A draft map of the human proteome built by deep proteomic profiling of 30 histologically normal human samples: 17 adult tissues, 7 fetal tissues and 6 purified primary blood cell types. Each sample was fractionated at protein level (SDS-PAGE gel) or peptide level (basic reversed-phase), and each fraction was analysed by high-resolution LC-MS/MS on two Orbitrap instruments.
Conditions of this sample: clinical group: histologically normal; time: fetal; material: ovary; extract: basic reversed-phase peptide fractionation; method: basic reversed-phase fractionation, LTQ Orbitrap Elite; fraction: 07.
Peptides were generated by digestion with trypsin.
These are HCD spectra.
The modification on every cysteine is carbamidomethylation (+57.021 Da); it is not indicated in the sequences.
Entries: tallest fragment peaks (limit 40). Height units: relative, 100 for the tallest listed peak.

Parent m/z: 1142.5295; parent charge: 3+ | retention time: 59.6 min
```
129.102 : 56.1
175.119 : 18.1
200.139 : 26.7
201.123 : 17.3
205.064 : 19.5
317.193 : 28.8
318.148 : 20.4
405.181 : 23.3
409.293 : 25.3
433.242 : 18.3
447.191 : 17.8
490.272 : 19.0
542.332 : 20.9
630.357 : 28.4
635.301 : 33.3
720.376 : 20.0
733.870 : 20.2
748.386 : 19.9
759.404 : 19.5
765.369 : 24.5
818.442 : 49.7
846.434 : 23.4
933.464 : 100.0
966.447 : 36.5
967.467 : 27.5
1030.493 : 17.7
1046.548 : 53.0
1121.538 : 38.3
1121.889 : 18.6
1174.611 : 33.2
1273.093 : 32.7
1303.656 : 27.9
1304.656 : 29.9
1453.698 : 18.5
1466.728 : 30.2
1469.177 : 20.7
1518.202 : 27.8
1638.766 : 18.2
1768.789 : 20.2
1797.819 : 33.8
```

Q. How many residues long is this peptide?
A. The peptide has 30 residues.

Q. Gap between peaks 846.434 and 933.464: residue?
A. Observed difference: 87.030. Matching residue: serine (S). Residue mass: 87.032.

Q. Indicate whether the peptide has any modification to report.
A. Yes, it is modified: oxidation on M13.

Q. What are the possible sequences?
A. {"KAKVDEFPLCGHM(ox)VSDEYEQLSSEALEAAR": 0.90}

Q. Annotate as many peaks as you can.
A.
| m/z | ion |
|---|---|
| 175.119 | y1 |
| 317.193 | y3 |
| 630.357 | y6 |
| 759.404 | y7 |
| 846.434 | y8 |
| 933.464 | y9 |
| 1046.548 | y10 |
| 1174.611 | y11 |
| 1303.656 | y12 |
| 1466.728 | y13 |
| 733.870 | y13++ |
| 1797.819 | y16 |
| 200.139 | b2 |
| 542.332 | b5 |
| 818.442 | b7 |
| 765.369 | b13++ |
| 409.293 | b4-H2O |
| 201.123 | LS internal |
| 1304.656 | y12 isotope |